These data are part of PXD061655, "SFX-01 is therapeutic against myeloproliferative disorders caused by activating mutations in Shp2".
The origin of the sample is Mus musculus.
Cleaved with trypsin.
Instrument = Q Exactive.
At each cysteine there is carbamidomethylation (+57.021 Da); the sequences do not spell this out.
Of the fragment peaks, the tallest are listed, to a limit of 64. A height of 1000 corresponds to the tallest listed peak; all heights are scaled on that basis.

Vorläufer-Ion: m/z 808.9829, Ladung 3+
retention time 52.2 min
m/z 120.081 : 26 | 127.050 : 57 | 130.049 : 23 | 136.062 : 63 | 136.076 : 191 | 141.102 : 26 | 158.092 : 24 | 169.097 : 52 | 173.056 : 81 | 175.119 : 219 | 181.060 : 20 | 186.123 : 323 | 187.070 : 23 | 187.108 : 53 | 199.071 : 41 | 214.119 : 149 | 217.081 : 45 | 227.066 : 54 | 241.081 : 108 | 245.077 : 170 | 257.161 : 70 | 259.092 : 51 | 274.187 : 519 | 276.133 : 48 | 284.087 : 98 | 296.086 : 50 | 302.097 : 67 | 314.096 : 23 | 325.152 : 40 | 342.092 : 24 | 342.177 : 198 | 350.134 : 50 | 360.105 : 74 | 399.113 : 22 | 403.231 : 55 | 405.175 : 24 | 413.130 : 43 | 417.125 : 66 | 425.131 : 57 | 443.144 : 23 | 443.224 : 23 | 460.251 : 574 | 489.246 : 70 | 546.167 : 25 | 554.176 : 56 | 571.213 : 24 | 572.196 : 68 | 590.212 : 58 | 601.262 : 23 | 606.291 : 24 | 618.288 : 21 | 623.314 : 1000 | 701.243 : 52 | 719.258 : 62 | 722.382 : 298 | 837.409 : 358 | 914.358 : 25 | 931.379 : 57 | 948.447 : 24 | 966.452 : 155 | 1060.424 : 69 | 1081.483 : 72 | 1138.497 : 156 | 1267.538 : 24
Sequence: NVQFES(ph)DEEEGDEDVYGEVR (99%)
Modifications: phosphorylation on S6; Formula: C97H142N25O46P; Theoretical neutral mass: 2423.9278 Da; Mass error: -0.4 ppm; Backbone bonds with an ion: 15 of 19; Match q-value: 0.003; Observed mass: 2423.927 Da
Identified fragments:
m/z 120.081 : 26 "imm. F" | 127.050 : 57 "?" | 130.049 : 23 "?" | 136.062 : 63 "?" | 136.076 : 191 "imm. Y" | 141.102 : 26 "?" | 158.092 : 24 "y1-NH3+" | 169.097 : 52 "?" | 173.056 : 81 "internal GD" | 175.119 : 219 "y1+" | 181.060 : 20 "?" | 186.123 : 323 "a2+" | 187.070 : 23 "internal EG" | 187.108 : 53 "?" | 199.071 : 41 "?" | 214.119 : 149 "b2+" | 217.081 : 45 "internal DE-CO" | 227.066 : 54 "internal DE-H2O" | 241.081 : 108 "internal EE-H2O" | 245.077 : 170 "internal DE" | 257.161 : 70 "y2-NH3+" | 259.092 : 51 "internal EE" | 274.187 : 519 "y2+" | 276.133 : 48 "internal QF" | 284.087 : 98 "internal EGD-H2O" | 296.086 : 50 "?" | 302.097 : 67 "internal EGD" | 314.096 : 23 "?" | 325.152 : 40 "b3-NH3+" | 342.092 : 24 "internal DED-H2O" | 342.177 : 198 "b3+" | 350.134 : 50 "internal YGE" | 360.105 : 74 "internal DED" | 399.113 : 22 "?" | 403.231 : 55 "y3+" | 405.175 : 24 "internal QFE" | 413.130 : 43 "?" | 417.125 : 66 "internal GDED" | 425.131 : 57 "?" | 443.144 : 23 "?" | 443.224 : 23 "y4-NH3+" | 460.251 : 574 "y4+" | 489.246 : 70 "b4+" | 546.167 : 25 "?" | 554.176 : 56 "?" | 571.213 : 24 "?" | 572.196 : 68 "?" | 590.212 : 58 "?" | 601.262 : 23 "b5-NH3+" | 606.291 : 24 "y5-NH3+" | 618.288 : 21 "b5+" | 623.314 : 1000 "y5+" | 701.243 : 52 "?" | 719.258 : 62 "?" | 722.382 : 298 "y6+" | 837.409 : 358 "y7+" | 914.358 : 25 "?" | 931.379 : 57 "b8-H3PO4+" | 948.447 : 24 "y8-H2O+" | 966.452 : 155 "y8+" | 1060.424 : 69 "b9-H3PO4+" | 1081.483 : 72 "y9+" | 1138.497 : 156 "y10+" | 1267.538 : 24 "y11+"